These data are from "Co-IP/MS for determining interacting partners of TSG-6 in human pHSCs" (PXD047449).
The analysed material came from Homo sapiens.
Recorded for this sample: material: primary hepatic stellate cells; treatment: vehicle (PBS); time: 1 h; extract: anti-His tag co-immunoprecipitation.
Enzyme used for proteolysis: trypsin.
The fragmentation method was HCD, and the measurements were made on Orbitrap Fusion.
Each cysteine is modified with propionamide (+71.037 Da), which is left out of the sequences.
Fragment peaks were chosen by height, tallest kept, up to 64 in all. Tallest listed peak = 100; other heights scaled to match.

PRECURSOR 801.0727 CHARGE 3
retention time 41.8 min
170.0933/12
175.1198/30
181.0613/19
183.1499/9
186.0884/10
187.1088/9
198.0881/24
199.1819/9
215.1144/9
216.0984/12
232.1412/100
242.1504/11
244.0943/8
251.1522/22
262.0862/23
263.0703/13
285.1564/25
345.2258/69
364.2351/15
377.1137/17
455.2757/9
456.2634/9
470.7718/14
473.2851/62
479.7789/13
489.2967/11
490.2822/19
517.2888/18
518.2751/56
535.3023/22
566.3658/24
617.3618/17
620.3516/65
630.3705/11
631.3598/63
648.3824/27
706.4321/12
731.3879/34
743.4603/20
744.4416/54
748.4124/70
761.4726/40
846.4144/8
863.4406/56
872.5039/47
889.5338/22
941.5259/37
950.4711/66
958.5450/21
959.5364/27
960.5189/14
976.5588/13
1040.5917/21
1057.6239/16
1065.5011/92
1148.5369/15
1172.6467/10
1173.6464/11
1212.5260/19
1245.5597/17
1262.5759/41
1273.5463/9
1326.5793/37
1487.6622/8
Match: QGVLHLLQSVNM[Oxidation]DSDQFQLGR (confidence 0.99)
Formula: C102H165N31O34S
Calculated monoisotopic mass: 2400.1856 Da
Share of listed intensity explained: 85%
Backbone bonds with an ion: 18 of 20
Neutral mass: 2400.196 Da
Order taken from the database: Q1-G2, L4-H5
Peaks accounted for: y2 = 232.1412, y9 = 1065.5011, y6 = 748.4124, y3 = 345.2258, y8 = 950.4711, y5 = 620.3516, b6-NH3 = 631.3598, y4 = 473.2851, y7 = 863.4406, b5-NH3 = 518.2751, b7-NH3 = 744.4416, b8-NH3 = 872.5039, y11-CH4SO = 1262.5759, b7 = 761.4726, y11 = 1326.5793, y6-NH3 = 731.3879, y1 = 175.1198, b6 = 648.3824, b9-NH3 = 959.5364, b3 = 285.1564, int. QS-H2O = 198.0881, int. NM[Oxidation] = 262.0862, int. LH = 251.1522, b5 = 535.3023, b8 = 889.5338, b9-H2O = 958.5450, b7-H2O = 743.4603, y10 = 1212.5260, b5-H2O = 517.2888, int. NM[Oxidation]D = 377.1137, b10-H2O = 1057.6239, int. LHL = 364.2351, y10-CH4SO = 1148.5369, b9-H2O++ = 479.7789, int. M[Oxidation]D = 263.0703, b9 = 976.5588, int. QS = 216.0984, b6-H2O = 630.3705, int. LQ = 242.1504, b11-NH3 iso1 = 1173.6464, b11-NH3 = 1172.6467, b2 = 186.0884, y4-NH3 = 456.2634, int. SV = 187.1088, y2-NH3 = 215.1144, y4-H2O = 455.2757, y7-NH3 = 846.4144, int. DQ = 244.0943